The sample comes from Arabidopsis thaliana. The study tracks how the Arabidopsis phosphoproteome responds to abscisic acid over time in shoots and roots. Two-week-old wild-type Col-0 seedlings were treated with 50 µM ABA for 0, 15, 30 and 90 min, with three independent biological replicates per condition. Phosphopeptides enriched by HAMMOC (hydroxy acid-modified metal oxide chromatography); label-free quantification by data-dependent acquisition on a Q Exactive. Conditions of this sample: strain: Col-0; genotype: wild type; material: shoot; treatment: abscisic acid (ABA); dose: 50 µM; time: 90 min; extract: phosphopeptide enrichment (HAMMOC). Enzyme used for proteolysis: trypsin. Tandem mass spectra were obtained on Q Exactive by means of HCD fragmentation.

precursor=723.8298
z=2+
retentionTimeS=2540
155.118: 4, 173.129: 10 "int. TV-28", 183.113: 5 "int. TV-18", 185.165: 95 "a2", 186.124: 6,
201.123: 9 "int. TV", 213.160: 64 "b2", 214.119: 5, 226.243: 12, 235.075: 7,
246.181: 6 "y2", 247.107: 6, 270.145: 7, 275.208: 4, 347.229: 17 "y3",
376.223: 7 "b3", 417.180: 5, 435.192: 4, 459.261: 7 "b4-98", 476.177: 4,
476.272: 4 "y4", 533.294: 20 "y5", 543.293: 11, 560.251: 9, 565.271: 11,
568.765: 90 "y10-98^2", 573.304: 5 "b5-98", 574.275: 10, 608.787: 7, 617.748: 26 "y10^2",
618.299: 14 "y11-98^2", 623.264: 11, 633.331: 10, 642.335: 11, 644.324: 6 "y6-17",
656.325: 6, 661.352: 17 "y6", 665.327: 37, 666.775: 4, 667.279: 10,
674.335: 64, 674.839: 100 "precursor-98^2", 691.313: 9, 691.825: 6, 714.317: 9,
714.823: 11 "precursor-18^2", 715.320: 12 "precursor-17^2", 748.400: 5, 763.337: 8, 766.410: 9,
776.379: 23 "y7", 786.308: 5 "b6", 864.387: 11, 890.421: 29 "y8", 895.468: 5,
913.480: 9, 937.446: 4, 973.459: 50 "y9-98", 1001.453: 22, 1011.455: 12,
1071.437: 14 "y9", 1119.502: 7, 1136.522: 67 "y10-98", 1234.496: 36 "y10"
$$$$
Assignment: LVYT[Phospho]NDQGETVK (prob. 99%)
Modifications: phosphorylation on T4; Chemical formula: C59H96N15O25P; Theoretical neutral mass: 1445.6439 Da; Precursor mass error: +0.8 ppm; Measured neutral mass: 1445.645 Da; Order not shown by the fragments: L1-V2, V11-K12